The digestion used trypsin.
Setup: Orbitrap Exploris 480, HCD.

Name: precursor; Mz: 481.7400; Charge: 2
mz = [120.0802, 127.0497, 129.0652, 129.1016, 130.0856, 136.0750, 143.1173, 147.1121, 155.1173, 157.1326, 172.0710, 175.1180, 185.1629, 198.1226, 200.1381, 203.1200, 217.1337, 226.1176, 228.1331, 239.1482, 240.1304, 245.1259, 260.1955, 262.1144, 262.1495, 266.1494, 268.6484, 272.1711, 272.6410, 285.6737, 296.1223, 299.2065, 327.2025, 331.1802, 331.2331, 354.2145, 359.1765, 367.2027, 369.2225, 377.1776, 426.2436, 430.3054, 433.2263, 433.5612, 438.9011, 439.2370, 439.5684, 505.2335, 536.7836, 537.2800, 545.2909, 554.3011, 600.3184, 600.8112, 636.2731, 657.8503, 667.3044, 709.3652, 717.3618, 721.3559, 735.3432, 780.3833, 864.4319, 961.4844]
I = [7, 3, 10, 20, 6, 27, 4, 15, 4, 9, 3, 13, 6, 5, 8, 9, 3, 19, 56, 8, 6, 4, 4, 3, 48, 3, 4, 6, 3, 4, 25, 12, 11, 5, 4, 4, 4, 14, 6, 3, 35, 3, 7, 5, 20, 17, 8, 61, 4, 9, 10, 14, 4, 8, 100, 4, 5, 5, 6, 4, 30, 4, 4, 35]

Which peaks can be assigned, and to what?
175.1180 is y1 | 262.1495 is y2 | 377.1776 is y3 | 505.2335 is y5 | 636.2731 is y6 | 735.3432 is y7 | 228.1331 is b3 | 327.2025 is b4 | 245.1259 is y2-NH3 | 200.1381 is a3 | 299.2065 is a4 | 129.0652 is internal GA

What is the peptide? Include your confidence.
GGLVMGADSR (99%)

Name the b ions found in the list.
b3 and b4.